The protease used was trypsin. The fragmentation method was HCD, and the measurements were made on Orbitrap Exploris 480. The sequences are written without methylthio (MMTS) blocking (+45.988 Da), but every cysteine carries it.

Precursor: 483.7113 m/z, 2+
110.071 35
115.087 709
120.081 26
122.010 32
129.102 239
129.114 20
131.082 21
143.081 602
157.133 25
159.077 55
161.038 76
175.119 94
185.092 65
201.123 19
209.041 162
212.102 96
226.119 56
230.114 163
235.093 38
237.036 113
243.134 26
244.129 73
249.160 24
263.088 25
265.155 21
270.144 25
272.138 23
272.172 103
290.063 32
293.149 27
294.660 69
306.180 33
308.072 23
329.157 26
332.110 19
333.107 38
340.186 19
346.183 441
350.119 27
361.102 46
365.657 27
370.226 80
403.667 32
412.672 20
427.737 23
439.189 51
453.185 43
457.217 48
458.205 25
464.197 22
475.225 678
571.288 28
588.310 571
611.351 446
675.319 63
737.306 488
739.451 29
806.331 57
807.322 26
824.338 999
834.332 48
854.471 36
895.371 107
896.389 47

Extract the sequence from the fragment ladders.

Precursor (2+) at m/z 483.7113: neutral mass 965.408 Da.

The y ladder begins at 19.018 (water plus a proton) and is read from the C-terminus:
y1 175.119: +156.101 = R
y3 346.183: +171.064 = possibly G + N
y4 475.225: +129.042 = E
y5 588.310: +113.085 = L/I
y6 737.306: +148.996 = C(+45.99)
y7 824.338: +87.032 = S
y8 895.371: +71.033 = A
Last y ion to MH+: 71.04 = A

b ladder, starting at 1.007 for a proton, read from the N-terminus:
b2 143.081: +142.074 = a gap consistent with A + A
b3 230.114: +87.033 = S

Combined: AASCLE[171.064]R. These steps give only the mass of each gap. Leu and Ile weigh the same, so both are written L.

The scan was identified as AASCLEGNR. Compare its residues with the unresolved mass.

GN accounts for the 171.064 gap (calc. 171.064).
The peptide's calculated mass is 965.406 Da.

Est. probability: 99%
Annotated peaks: y1 (175.119); y3 (346.183); y4 (475.225); y5 (588.310); y5 2+ (294.660); y6 (737.306); y7 (824.338); y7 2+ (412.672); y8 (895.371); b2 (143.081); b3 (230.114); y2-NH3 (272.138); y3-NH3 (329.157); y4-H2O (457.217); y5-NH3 (571.288); y7-H2O (806.331); y7-H2O 2+ (403.667); y8-H2O 2+ (439.189); b3-H2O (212.102); b4-H2O (361.102); a2 (115.087); int. AS-CO (131.082); int. AS (159.077); int. SC-CO (209.041); int. CL-CO (235.093); int. SC (237.036); int. LE (243.134); int. CL (263.088); int. ASC-H2O (290.063); int. ASC (308.072); int. SCL-H2O (332.110); int. SCL (350.119); Imm-R (129.114)